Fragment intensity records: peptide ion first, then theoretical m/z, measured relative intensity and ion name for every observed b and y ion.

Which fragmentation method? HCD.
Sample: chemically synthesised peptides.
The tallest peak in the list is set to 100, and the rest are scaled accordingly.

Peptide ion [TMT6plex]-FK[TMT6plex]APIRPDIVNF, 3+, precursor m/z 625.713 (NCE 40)
166.0863 20 y1
280.1292 10 y2
367.7519 10 b2^2
377.2386 8 b1
403.2704 25 b3^2
451.7968 2 b4^2
508.3389 15 b5^2
586.3894 8 b6^2
692.4293 100 b8^2
734.4965 3 b2
748.9713 15 b9^2
798.5055 8 b10^2
805.5336 5 b3
855.5270 7 b11^2
1070.5994 5 y9
1141.6365 3 y10

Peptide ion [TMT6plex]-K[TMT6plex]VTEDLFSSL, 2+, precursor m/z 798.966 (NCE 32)
132.1019 2 y1
219.1339 9 y2
306.1660 3 y3
453.2344 1 y4
516.3105 100 b5^2
572.8525 51 b6^2
587.4281 4 b1
646.3867 44 b7^2
686.4965 2 b2
689.9028 25 b8^2
733.4188 8 b9^2
916.5868 1 b4
1031.6138 9 b5
1144.6978 5 b6
1291.7662 2 b7

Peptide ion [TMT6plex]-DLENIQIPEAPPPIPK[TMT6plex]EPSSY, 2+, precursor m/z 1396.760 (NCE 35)
345.1971 8 b1
453.1980 1 y4
458.2812 7 b2
587.3238 16 b3
672.3741 3 y10^2
701.3668 31 b4
720.9005 4 y11^2
814.4508 35 b5
939.4985 2 y6
942.5094 100 b6
1036.5513 79 y7
1055.5934 81 b7
1106.1431 1 b16^2
1149.6353 2 y8
1170.6644 3 b17^2
1246.6881 10 y9
1281.6888 10 b9
1343.7408 17 y10
1352.7260 17 b10
1440.7936 36 y11
1511.8307 4 y12
1737.9260 9 y14

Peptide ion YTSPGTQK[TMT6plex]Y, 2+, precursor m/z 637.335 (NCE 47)
182.0812 17 y1
265.1183 12 b2
539.3391 100 y2
667.3976 42 y3
768.4453 34 y4
825.4668 89 y5
922.5195 22 y6
1009.5516 4 y7

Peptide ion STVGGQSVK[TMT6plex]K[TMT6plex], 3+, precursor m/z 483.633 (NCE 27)
189.0870 8 b2
345.1768 2 b4
367.2704 10 y2^2
376.2757 4 y1
416.8047 7 y3^2
460.3207 21 y4^2
524.3500 10 y5^2
552.8607 23 y6^2
581.3714 100 y7^2
630.9056 37 y8^2

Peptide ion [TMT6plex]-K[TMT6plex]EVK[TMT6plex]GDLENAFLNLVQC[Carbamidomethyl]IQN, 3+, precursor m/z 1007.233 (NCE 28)
133.0608 1 y1
261.1194 41 y2
374.2034 14 y3
534.2341 19 y4
586.9022 2 b4^2
587.4281 3 b1
662.2927 26 y5
672.9263 20 b6^2
729.4684 3 b7^2
761.3610 5 y6
793.9897 9 b8^2
851.0111 7 b9^2
874.4451 3 y7
886.5297 18 b10^2
960.0639 25 b11^2
988.4880 3 y8
1016.6060 35 b12^2
1073.6274 35 b13^2
1101.5721 2 y9
1130.1694 59 b14^2
1179.7036 100 b15^2
1243.7329 45 b16^2
1323.7483 14 b17^2
1344.8455 1 b6
1380.2903 19 b18^2

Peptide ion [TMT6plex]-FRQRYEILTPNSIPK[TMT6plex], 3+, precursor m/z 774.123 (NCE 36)
376.2757 42 y1
409.2534 2 b4^2
473.3285 100 y2
555.3063 16 b6^2
586.4125 2 y3
611.8483 5 b7^2
668.3904 7 b8^2
673.4446 7 y4
718.9142 5 b9^2
787.4875 5 y5
824.4620 5 b11^2
830.4852 2 y12^2
867.9781 7 b12^2
884.5403 12 y6
924.5201 2 b13^2
972.5651 2 y14^2
973.0465 2 b14^2
985.5880 2 y7

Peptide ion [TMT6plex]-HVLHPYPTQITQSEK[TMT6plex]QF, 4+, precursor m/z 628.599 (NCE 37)
166.0863 46 y1
294.1448 9 y2
326.1904 1 b6^3
358.7239 55 b4^2
367.2291 17 b1
392.2239 6 b8^3
407.2503 21 b5^2
466.2975 30 b2
488.7820 100 b6^2
506.2873 10 b11^3
537.3083 4 b7^2
579.3816 40 b3
587.8322 38 b8^2
651.4027 50 y3
651.8615 90 b9^2
708.4035 24 b10^2
716.4405 85 b4
758.9273 4 b11^2
768.4170 2 y11^2
780.4453 20 y4
822.9566 3 b12^2
866.4726 3 b13^2
867.4774 43 y5
976.5566 29 b6
995.5359 14 y6
1096.5836 7 y7

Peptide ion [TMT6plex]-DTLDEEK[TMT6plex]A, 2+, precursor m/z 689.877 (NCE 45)
345.1971 100 b1
446.2448 42 b2
447.3128 26 y2
559.3289 20 b3
576.3555 20 y3
674.3558 85 b4
705.3980 21 y4
803.3984 28 b5
820.4250 8 y5
932.4410 12 b6
1034.5568 6 y7

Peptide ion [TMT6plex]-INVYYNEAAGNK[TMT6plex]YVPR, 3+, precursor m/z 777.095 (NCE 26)
175.1190 12 y1
272.1717 39 y2
343.2543 50 b1
371.2401 7 y3
446.2843 6 y5^2
457.2972 19 b2
503.3058 4 y6^2
531.8165 18 y7^2
534.3035 9 y4
556.3656 33 b3
567.3351 14 y8^2
602.8536 79 y9^2
667.3749 6 y10^2
719.4290 37 b4
724.3964 20 y11^2
805.9280 16 y12^2
882.4922 23 b5
887.4597 51 y13^2
898.4908 16 b12^2
936.9939 24 y14^2
980.0225 29 b13^2
994.0154 100 y15^2
996.5352 11 b6
1029.5566 67 b14^2
1062.6257 19 y7
1078.0830 25 b15^2
1125.5778 26 b7
1133.6628 11 y8
1196.6149 9 b8
1204.7000 7 y9

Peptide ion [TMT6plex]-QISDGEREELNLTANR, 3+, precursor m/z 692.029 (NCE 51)
145.0846 2 y2^2
175.1190 75 y1
289.1619 9 y2
358.2288 100 b1
360.1990 14 y3
461.2467 15 y4
471.3128 32 b2
508.2721 6 b7^2
558.3448 12 b3
574.3307 7 y5
637.3147 20 b9^2
673.3718 40 b4
688.3737 12 y6
693.8568 2 b10^2
730.3933 16 b5
750.8782 7 b11^2
801.4577 10 y7
859.4359 12 b6
930.5003 6 y8
1059.5430 5 y9

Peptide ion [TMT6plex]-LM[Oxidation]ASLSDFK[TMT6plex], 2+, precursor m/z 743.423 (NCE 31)
343.2543 36 b1
376.2757 16 y1
490.2897 11 b2
523.3442 96 y2
561.3268 7 b3
638.3711 13 y3
648.3588 12 b4
725.4031 100 y4
761.4429 8 b5
838.4872 17 y5
848.4749 4 b6
925.5192 23 y6
963.5018 48 b7
996.5563 22 y7
1110.5703 5 b8
1143.5917 11 y8

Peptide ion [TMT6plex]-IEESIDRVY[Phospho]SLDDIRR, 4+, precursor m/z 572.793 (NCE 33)
175.1190 6 y1
222.6557 100 y3^2
280.1692 20 y4^2
337.6826 3 y5^2
343.2543 2 b1
458.2293 8 y10^3
472.2969 3 b2
496.5716 1 y11^3
536.7955 3 b7^2
559.2555 1 y8^2
563.2770 6 y13^3
586.3297 1 b8^2
601.3395 3 b3
606.2911 1 y14^3
608.7897 2 y9^2
688.3715 2 b4
705.3505 2 b15^3
751.3605 2 b10^2
865.4160 7 b12^2
916.4825 2 b6
922.9294 22 b13^2